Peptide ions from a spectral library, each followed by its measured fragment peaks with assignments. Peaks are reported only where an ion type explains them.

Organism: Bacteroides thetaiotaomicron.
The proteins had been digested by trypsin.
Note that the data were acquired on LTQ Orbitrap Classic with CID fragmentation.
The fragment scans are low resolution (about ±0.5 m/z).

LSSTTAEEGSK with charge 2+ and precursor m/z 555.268
446.34	100 = y9-H2O++
546.32	88 = precursor-H2O++
909.48	83 = y9+
620.40	39 = y6+
721.45	36 = y7+
910.60	18 = y9+ iso1
822.41	16 = y8+
996.51	15 = y10+
531.35	14 = y5-H2O+
201.10	12 = b2+
490.31	11 = b5+
472.23	10 = b5-H2O+
420.26	9 = y4+
371.24	8 = b4-H2O+
621.37	8 = y6+ iso1
291.25	8 = y3+
722.57	5 = y7+ iso1
823.43	3 = y8+ iso1
173.21	3 = a2+
Estimated confidence: 99%

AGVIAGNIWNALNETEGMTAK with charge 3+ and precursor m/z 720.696
901.63	100 = y17-H2O++
980.63	90 = y9+
1067.48	85 = b11+
737.50	75 = y7+
875.06	71 = y16++
921.36	65 = b18++
998.50	58 = b20-H2O++
910.65	55 = y17++
507.25	43 = y5+
412.31	43 = b5+
679.49	41 = b8-NH3+
967.14	38 = y18++
762.99	37 = b15++
818.44	35 = b16-H2O++
696.34	34 = b8+
1007.59	33 = b20++ or y19-H2O++
636.43	33 = y6+
962.49	33 = y9-H2O+
972.08	32 = b19++
1180.66	31 = b12+
856.12	29 = b17++
319.42	25 = y3+
341.09	23 = b4+
789.50	21 = y14++
703.49	21 = b14-H2O++
827.67	20 = b16++
534.33	20 = b11++
583.05	17 = y11++
963.38	16 = y9-H2O+ iso1
882.55	16 = b9+
547.44	16 = y10++
450.20	13 = y4+
981.60	12 = y9+ iso1
680.49	12 = b8-NH3+ iso1
566.37	10 = b7-NH3+
846.72	9 = y15++
1076.58	9 = y10-NH3+
Estimated confidence: 99%

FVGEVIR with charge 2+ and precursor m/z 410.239
573.44	100 = y5+
247.06	25 = b2+
219.23	22 = a2+
401.20	6 = precursor-H2O++
387.33	4 = y3+
645.36	1 = b6+
175.18	1 = y1+
Estimated confidence: 99%

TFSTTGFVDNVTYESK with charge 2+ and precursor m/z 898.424
955.48	100 = y8+
1054.52	92 = y9+
1258.59	89 = y11+
627.34	52 = y5+
774.42	46 = y14++
1201.58	41 = y10+
1359.59	35 = y12+
840.45	33 = y7+
526.32	30 = y4+
1169.62	28 = b11+
1562.66	21 = b14+
1433.57	20 = b13+
1270.48	20 = b12+
823.37	19 = b8-H2O+ or y7-NH3+
724.39	17 = b7-H2O+
889.44	17 = precursor-H2O++
1547.85	15 = y14+
1460.67	15 = y13+
765.51	15 = y14-H2O++
363.36	12 = y3+
1151.56	11 = b11-H2O+
1544.57	10 = b14-H2O+
345.20	9 = y3-H2O+
520.20	9 = b5-H2O+
730.86	9 = y13++
726.43	8 = y6+
742.42	8 = b7+
1252.55	8 = b12-H2O+
1649.66	7 = b15+
538.23	7 = b5+
577.32	7 = b6-H2O+
1152.42	7 = b11-H2O+ iso1
680.47	6 = y12++
1253.47	5 = b12-H2O+ iso1
Estimated confidence: 99%

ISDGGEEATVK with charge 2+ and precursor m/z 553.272
544.48	100 = precursor-H2O++
905.46	95 = y9+
992.49	33 = y10+
790.45	25 = y8+
906.55	21 = y9+ iso1
733.45	13 = y7+
201.07	11 = b2+
497.00	11 = y10++
676.38	10 = y6+
453.35	9 = y9++
993.48	7 = y10+ iso1
418.29	7 = y4+
791.47	7 = y8+ iso1
347.36	6 = y3+
974.55	5 = y10-H2O+
959.42	5 = b10+
529.37	5 = y5-H2O+
941.39	4 = b10-H2O+
173.18	4 = a2+
298.28	4 = b3-H2O+
316.22	3 = b3+
Estimated confidence: 99%